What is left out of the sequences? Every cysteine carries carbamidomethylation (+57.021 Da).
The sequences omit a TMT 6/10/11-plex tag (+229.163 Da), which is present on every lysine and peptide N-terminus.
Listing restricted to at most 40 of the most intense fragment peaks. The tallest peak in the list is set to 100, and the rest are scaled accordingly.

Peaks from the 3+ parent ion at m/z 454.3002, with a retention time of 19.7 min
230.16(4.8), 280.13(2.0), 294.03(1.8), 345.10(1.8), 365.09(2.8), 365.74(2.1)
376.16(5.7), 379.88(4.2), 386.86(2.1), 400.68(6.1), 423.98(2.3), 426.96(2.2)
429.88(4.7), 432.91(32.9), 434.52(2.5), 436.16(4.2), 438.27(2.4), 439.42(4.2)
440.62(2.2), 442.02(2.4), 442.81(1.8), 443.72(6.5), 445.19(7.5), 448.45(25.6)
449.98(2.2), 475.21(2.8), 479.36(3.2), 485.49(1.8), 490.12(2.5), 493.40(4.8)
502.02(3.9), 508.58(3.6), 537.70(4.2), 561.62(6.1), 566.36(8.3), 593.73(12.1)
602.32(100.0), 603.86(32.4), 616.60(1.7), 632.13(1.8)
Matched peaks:
y1	376.16
y2	432.91
y3	490.12
parent-H2O+++	448.45
Peptide matches:
- KAAAAGGK	99%
Formula: C52[13C]12H112N13[15N]3O15
Calculated mass: 1359.8807 Da
Bond coverage: 3 of 7
Neutral mass: 1359.879 Da

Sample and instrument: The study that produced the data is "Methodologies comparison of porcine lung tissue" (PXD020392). Biological source: Sus scrofa domesticus. Sample conditions: material: lung tissue; tmt mix: control and hydrogen sulfide inhalation lung samples; fraction: fraction 4. The proteins had been digested by trypsin. Note that the data were acquired on Orbitrap Fusion Lumos with CID fragmentation. Expect fragment mass errors of up to 0.5 m/z.